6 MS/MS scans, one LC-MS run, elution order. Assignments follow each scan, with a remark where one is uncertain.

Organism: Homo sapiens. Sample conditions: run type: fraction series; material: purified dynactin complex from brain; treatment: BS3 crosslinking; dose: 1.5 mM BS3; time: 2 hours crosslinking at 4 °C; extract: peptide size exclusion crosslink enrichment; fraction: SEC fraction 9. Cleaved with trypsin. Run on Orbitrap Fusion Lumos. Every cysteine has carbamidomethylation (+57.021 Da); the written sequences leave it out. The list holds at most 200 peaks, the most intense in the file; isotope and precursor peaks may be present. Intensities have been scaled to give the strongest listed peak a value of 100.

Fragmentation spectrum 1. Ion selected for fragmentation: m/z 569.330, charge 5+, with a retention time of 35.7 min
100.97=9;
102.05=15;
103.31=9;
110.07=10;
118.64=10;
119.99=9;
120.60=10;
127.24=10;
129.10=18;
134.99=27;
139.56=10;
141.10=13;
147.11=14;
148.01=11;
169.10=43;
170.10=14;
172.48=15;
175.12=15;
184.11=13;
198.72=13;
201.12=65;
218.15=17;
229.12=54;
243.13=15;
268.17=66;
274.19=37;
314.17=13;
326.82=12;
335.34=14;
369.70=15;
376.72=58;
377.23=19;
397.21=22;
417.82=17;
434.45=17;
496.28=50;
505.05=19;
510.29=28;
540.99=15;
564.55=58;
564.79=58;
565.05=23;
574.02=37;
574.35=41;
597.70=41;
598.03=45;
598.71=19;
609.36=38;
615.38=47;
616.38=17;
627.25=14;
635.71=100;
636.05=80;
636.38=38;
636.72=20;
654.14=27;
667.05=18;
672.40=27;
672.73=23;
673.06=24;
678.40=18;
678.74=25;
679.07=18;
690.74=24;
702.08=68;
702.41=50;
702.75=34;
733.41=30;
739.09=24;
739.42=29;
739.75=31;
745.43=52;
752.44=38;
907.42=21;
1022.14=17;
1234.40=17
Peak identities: no assignments
Match: unknown

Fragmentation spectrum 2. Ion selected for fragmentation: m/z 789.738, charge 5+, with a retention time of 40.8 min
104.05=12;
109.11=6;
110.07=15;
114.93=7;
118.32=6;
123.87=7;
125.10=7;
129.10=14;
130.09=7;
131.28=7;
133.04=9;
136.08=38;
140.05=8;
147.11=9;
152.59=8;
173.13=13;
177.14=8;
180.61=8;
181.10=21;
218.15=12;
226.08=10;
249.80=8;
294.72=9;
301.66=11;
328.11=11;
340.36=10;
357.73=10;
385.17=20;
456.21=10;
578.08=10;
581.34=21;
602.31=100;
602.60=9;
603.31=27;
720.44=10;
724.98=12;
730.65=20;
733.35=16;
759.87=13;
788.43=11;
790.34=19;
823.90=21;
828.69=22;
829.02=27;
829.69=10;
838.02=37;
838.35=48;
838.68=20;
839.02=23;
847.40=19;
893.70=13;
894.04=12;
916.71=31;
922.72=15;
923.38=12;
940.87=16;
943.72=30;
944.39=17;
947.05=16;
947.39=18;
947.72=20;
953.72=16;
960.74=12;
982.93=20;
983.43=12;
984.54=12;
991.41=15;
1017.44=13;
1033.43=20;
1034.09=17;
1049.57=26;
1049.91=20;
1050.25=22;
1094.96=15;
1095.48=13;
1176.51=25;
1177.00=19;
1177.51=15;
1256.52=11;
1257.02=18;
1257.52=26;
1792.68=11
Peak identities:
ion	m/z
y1	147.11
y2	218.15
y6	602.31
y6^2	301.66
y7	733.35
y8	847.40
b16^2	982.93
b18^2	1094.96
b19^2	1176.51
b20^2	1256.52
b20^3	838.02
b25^3	1033.43
y1-H2O	129.10
y1-NH3	130.09
b17-H2O^2	1017.44
internal PSAE	385.17
internal PSAEA	456.21
imm M	104.05
imm H	110.07
imm C(cam)	133.04
imm Y	136.08
y6 iso1	603.31
b20^3 iso1	838.35
b20^3 iso2	838.68
b20^3 iso3	839.02
b19^2 iso1	1177.00
b19^2 iso2	1177.51
b20^2 iso1	1257.02
b20^2 iso2	1257.52
Match: YCSELRSLECVSHEVDSHYCPSCLENMPSAEAK
Probability correct: 0.90
Also possible: none

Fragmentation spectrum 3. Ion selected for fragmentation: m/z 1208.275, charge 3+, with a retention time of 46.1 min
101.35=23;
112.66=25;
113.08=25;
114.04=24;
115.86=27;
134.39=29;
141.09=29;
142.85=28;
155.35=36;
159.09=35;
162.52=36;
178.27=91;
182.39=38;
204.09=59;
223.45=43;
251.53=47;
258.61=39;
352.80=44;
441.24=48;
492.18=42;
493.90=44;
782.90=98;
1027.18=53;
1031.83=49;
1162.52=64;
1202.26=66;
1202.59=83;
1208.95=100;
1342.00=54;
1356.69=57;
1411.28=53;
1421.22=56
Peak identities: no assignments
Match: unidentified

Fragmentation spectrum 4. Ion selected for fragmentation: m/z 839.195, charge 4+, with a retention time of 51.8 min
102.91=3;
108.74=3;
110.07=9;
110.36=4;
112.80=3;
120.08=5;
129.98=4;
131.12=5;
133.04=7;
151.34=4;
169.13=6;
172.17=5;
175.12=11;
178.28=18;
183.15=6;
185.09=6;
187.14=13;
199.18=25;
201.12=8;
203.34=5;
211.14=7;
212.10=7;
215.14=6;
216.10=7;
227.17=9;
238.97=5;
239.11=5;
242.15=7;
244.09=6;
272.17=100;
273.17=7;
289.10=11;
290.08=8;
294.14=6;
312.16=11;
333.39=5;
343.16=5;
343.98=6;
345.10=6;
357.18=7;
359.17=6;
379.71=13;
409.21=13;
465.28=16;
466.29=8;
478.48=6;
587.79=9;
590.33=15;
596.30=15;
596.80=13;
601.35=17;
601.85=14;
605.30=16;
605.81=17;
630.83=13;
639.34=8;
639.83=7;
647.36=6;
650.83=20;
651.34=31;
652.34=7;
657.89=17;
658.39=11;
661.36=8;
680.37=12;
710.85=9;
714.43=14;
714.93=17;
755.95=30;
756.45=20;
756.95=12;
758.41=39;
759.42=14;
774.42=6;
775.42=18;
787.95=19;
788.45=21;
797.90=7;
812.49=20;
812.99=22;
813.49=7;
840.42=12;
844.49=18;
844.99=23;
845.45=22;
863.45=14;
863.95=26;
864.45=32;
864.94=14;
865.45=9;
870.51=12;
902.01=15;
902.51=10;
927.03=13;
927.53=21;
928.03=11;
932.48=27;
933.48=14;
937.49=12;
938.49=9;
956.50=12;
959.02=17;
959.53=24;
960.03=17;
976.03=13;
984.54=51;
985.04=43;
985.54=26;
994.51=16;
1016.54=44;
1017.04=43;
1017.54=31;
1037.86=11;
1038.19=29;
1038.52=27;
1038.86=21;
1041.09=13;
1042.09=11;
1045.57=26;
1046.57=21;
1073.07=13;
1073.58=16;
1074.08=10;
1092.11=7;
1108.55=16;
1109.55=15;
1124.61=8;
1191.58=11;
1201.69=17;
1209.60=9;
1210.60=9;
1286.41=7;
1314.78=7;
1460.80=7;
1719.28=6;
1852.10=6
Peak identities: no assignments
Match: not identified

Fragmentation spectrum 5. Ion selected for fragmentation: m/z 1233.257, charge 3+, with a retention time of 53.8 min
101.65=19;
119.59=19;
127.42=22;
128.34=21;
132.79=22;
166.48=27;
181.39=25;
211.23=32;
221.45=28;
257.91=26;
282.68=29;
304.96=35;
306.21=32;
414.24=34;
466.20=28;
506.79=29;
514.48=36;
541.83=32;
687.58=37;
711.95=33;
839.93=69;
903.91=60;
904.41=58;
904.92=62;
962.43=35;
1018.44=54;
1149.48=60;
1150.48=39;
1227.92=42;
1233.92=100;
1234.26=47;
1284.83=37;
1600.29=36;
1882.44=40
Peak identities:
ion	m/z
y8^2	466.20
y9	1018.44
y10	1149.48
y16^2	903.91
y16^2 iso1	904.41
y16^2 iso2	904.92
y10 iso1	1150.48
Match: MIHSMVAHLDAVTSLAVDPNGIYLMSGSHDCSIR
Probability correct: 0.60
Also possible: none

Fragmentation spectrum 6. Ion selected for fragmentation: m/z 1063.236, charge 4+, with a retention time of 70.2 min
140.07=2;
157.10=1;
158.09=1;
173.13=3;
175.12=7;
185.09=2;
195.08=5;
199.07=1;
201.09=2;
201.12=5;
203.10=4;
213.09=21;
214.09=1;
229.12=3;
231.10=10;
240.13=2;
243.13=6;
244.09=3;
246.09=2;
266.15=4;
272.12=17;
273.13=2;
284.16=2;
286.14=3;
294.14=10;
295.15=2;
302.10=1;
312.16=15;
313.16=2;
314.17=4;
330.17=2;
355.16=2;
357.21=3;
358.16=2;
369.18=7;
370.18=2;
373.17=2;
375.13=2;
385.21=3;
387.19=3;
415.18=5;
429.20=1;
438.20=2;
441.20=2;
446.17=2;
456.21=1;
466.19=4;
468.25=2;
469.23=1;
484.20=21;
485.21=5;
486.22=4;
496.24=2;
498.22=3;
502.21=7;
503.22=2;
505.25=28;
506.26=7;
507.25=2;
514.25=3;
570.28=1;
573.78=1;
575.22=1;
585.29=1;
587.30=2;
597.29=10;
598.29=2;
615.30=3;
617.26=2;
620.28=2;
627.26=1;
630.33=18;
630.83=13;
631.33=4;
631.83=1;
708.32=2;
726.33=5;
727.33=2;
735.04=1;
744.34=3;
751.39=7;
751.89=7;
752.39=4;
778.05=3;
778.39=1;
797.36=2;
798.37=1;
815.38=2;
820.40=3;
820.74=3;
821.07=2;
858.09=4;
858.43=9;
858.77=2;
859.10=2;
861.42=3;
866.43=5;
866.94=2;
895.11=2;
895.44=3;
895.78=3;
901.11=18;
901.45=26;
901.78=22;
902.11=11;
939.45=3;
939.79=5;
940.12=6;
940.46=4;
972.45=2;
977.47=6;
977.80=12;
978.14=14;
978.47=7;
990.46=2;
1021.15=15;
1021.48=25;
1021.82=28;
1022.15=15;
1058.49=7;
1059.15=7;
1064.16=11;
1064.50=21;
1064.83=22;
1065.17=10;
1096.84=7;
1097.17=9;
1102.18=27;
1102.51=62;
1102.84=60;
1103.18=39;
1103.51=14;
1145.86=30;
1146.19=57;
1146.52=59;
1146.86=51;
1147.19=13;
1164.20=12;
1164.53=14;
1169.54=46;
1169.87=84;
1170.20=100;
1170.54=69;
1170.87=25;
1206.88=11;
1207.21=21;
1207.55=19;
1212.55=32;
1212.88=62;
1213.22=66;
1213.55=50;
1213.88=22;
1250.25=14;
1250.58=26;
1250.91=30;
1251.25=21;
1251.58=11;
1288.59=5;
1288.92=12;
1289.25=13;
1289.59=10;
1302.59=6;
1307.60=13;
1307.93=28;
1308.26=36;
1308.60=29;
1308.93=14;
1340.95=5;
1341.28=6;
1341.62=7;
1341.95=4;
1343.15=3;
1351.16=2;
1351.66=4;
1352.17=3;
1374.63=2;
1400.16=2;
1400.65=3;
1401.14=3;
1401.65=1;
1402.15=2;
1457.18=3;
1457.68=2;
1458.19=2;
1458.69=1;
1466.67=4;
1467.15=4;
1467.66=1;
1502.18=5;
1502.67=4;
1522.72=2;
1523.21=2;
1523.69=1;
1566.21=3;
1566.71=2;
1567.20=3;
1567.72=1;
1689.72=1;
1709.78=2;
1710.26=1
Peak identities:
ion	m/z
y1	175.12
y5	505.25
y6	620.28
y8	861.42
y9	990.46
y10^2	573.78
y11^2	630.33
y13^2	751.39
y15^2	866.43
y21^3	820.40
y22^3	858.09
y23^2	1351.16
y23^3	901.11
y24^3	939.45
y25^3	977.47
y26^3	1021.15
y28^3	1102.18
y29^3	1145.86
y30^3	1169.54
y31^3	1212.55
y32^3	1250.25
y33^3	1288.59
y34^3	1307.60
b2	231.10
b3	330.17
b4	387.19
b5	502.21
b6	615.30
b7	744.34
b8	815.38
y1-NH3	158.09
y9-H2O	972.45
y24-NH3^2	1400.16
y25-NH3^2	1457.18
y26-NH3^2	1522.72
y29-NH3^2	1709.78
b2-H2O	213.09
b3-H2O	312.16
b4-H2O	369.18
b5-H2O	484.20
b6-H2O	597.29
b7-H2O	726.33
b8-H2O	797.36
a2	203.10
a6	587.30
internal VG	157.10
internal TV-CO	173.13
internal EA	201.09
internal TV	201.12
internal DL	229.12
internal LE	243.13
internal NE	244.09
internal MN	246.09
internal VGD	272.12
internal GDL	286.14
internal LEA	314.17
internal DLE	358.16
internal TVGD	373.17
internal MNE	375.13
internal VGDL	385.21
internal GDLE	415.18
internal DLEA	429.20
internal EAMN	446.17
internal DELQ	486.22
b2-H2O iso1	214.09
internal VGD iso1	273.13
b3-H2O iso1	313.16
b4-H2O iso1	370.18
b5-H2O iso1	485.21
b5 iso1	503.22
y5 iso1	506.26
b6-H2O iso1	598.29
y11^2 iso1	630.83
y11^2 iso2	631.33
y11^2 iso3	631.83
b7-H2O iso1	727.33
y13^2 iso1	751.89
y13^2 iso2	752.39
b8-H2O iso1	798.37
y21^3 iso1	820.74
y21^3 iso2	821.07
y22^3 iso1	858.43
y22^3 iso2	858.77
y22^3 iso3	859.10
y15^2 iso1	866.94
y23^3 iso1	901.45
y23^3 iso2	901.78
y23^3 iso3	902.11
y24^3 iso1	939.79
y24^3 iso2	940.12
y24^3 iso3	940.46
y25^3 iso1	977.80
y25^3 iso2	978.14
y25^3 iso3	978.47
y26^3 iso1	1021.48
y26^3 iso2	1021.82
y26^3 iso3	1022.15
y28^3 iso1	1102.51
y28^3 iso2	1102.84
y28^3 iso3	1103.18
y29^3 iso1	1146.19
y29^3 iso2	1146.52
y29^3 iso3	1146.86
y30^3 iso1	1169.87
y30^3 iso2	1170.20
y30^3 iso3	1170.54
y31^3 iso1	1212.88
y31^3 iso2	1213.22
y31^3 iso3	1213.55
y32^3 iso1	1250.58
y32^3 iso2	1250.91
y32^3 iso3	1251.25
y33^3 iso1	1288.92
y33^3 iso2	1289.25
y33^3 iso3	1289.59
y34^3 iso1	1307.93
y34^3 iso2	1308.26
y34^3 iso3	1308.60
y23^2 iso1	1351.66
y23^2 iso2	1352.17
y25-NH3^2 iso1	1457.68
y25-NH3^2 iso2	1458.19
y25-NH3^2 iso3	1458.69
y26-NH3^2 iso1	1523.21
Match: ETVGDLEAMNEMNDELQENARETELELREQLDMAGAR
Probability correct: 0.99
Also possible: none